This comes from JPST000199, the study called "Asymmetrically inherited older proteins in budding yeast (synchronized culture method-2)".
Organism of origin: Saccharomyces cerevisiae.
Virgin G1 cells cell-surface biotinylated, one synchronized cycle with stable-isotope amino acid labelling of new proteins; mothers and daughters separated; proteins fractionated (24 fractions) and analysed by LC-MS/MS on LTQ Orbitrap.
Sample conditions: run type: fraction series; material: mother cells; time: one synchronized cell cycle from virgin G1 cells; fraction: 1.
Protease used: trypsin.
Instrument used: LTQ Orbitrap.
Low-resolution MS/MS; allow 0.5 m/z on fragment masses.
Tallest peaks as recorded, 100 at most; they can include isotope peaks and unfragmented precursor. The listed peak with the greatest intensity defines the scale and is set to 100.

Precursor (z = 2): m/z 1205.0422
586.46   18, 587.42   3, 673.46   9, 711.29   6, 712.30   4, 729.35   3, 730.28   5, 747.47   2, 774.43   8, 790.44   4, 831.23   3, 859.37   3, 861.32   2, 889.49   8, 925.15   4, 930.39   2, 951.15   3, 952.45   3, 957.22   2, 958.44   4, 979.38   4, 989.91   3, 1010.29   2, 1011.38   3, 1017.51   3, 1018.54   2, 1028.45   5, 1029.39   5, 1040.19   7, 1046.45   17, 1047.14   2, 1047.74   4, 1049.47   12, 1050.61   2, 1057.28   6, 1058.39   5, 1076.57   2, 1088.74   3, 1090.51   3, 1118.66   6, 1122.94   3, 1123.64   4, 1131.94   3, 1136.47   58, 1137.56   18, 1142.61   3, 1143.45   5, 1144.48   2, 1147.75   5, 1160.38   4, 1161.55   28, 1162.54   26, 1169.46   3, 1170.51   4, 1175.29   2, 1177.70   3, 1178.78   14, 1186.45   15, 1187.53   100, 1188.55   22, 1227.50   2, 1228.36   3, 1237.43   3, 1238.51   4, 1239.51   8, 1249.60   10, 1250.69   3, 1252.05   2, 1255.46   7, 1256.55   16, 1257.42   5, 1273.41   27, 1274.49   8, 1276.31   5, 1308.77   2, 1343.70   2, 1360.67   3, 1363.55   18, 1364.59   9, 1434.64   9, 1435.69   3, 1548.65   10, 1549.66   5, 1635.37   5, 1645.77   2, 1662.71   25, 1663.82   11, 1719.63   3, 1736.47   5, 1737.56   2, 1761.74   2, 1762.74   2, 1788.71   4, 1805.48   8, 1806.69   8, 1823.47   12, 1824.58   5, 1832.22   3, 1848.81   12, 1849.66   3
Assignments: [(586.46, "y5"), (774.43, "y7"), (889.49, "y8"), (1049.47, "y9"), (1136.47, "y10"), (1249.60, "y11"), (1363.55, "y12"), (1434.64, "y13"), (1548.65, "y14"), (1662.71, "y15"), (1761.74, "y16"), (1848.81, "y17"), (861.32, "b8"), (1046.45, "b10"), (1160.38, "b11"), (1273.41, "b12"), (1360.67, "b13"), (1645.77, "y15-NH3"), (729.35, "b7-H2O"), (730.28, "b7-NH3"), (958.44, "b9-NH3"), (1028.45, "b10-H2O"), (1029.39, "b10-NH3"), (1143.45, "b11-NH3"), (1255.46, "b12-H2O"), (1256.55, "b12-NH3"), (1719.63, "b16-NH3"), (673.46, "y6 or y12-H2O++"), (587.42, "y5 13C"), (1050.61, "y9 13C"), (1137.56, "y10 13C"), (1144.48, "b11-NH3 13C"), (1250.69, "y11 13C"), (1257.42, "b12-NH3 13C"), (1274.49, "b12 13C"), (1364.59, "y12 13C"), (1435.69, "y13 13C"), (1549.66, "y14 13C"), (1663.82, "y15 13C"), (1762.74, "y16 13C"), (1849.66, "y17 13C")]
Potential peptides: {"DTNTESVNNANISC(cam)DTSPLQTK": 0.99}
Modified residues: carbamidomethylation on C14 | Chemical formula: C95H157N29O42S | Precursor mass error: -2.6 ppm | Protein match: tRNA (guanosine(18)-2'-O)-methyltransferase (TRM3, Q07527) | Location: 1241-1262 | Measured neutral mass: 2408.070 Da | Order not fixed by the main ion series: D1-E5, T16-S17, P18-K22